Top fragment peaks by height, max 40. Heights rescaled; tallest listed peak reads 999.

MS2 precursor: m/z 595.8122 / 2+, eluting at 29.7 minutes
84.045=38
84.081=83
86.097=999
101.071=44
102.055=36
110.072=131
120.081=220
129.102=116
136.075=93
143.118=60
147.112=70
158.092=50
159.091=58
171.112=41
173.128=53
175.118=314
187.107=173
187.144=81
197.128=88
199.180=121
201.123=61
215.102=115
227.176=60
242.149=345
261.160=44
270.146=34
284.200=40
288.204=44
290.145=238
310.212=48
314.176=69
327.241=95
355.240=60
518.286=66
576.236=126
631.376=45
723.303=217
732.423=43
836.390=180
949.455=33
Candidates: {"AGLILFGNDDR": 0.99}
Modifications: none
Error: +0.6 ppm
Matched intensity: 63%
Backbone bonds with an ion: 6 of 10
Protein's organism: Mus musculus
Order not fixed by the main ion series: A1-L3, G7-D9
Ion assignments:
y(1)+: 175.12
y(2)+: 290.15
y(5)+: 576.24
y(6)+: 723.30
y(7)+: 836.39
b(3)+: 242.15
y(1)-NH3+: 158.09
a(2)+: 101.07
internal-GL-CO: 143.12
internal-GL: 171.11
internal-LI-CO: 199.18
internal-LI: 227.18
internal-LF: 261.16
imm. L/I: 86.10
imm. F: 120.08

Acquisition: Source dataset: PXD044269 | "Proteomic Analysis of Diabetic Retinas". Organism of origin: Mus musculus. Conditions of this sample: strain: C57BL/6J; material: retina; extract: global proteome (no glycan enrichment). For digestion, trypsin was used. MS/MS on LTQ Orbitrap Velos, fragmentation by HCD.